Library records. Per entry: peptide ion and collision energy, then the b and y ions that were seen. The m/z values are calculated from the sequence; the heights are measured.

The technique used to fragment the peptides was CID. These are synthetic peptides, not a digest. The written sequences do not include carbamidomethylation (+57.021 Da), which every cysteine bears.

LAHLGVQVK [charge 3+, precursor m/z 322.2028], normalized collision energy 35
147.113  1 y1
185.128  2 b2
237.158  1 y4++
246.181  3 y2
265.668  1 y5++
296.184  2 b6++
360.214  3 b7++
374.240  4 y3
390.740  5 y7++
426.259  100 y8++
473.308  2 y4
492.293  2 b5
530.330  5 y5
591.361  1 b6
643.414  3 y6

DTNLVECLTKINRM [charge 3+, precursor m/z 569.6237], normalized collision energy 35
217.082  7 b2
331.125  14 b3
381.718  5 y6++
420.202  7 y3
438.260  9 y7++
444.209  25 b4
518.276  14 y8++
533.286  18 y4
543.277  36 b5
582.797  73 y9++
587.792  5 b10++
632.331  100 y10++
644.334  5 b11++
661.381  4 y5
672.320  5 b6
688.873  40 y11++
701.356  2 b12++
745.895  85 y12++
762.429  6 y6
779.406  44 b13++
796.418  6 y13++
832.351  2 b7
875.513  5 y7
1046.482  2 b9

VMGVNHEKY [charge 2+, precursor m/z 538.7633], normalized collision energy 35
182.081  4 y1
231.116  15 b2
288.138  8 b3
310.176  7 y2
345.664  1 y5++
387.206  4 b4
395.198  3 y6++
423.709  46 y7++
439.219  11 y3
448.226  30 b8++
489.229  55 y8++
501.249  2 b5
576.278  6 y4
638.308  10 b6
690.321  22 y5
767.350  15 b7
789.389  5 y6
846.410  100 y7
895.445  11 b8
977.451  8 y8

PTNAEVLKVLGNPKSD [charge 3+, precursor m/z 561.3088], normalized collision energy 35
221.077  6 y2
280.637  3 y5++
309.148  1 y6++
313.151  3 b3
349.172  5 y3
365.690  3 y7++
384.188  2 b4
415.224  5 y8++
427.243  6 b8++
446.225  17 y4
476.777  11 b9++
479.272  19 y9++
513.230  5 b5
533.319  16 b10++
535.814  57 y10++
585.348  16 y11++
612.299  5 b6
617.289  50 y6
618.851  3 b12++
649.869  28 y12++
667.377  6 b13++
685.388  100 y13++
725.383  8 b7
730.373  18 y7
731.425  8 b14++
742.409  6 y14++
774.941  3 b15++
829.441  8 y8
853.478  3 b8
952.546  8 b9
1065.630  2 b10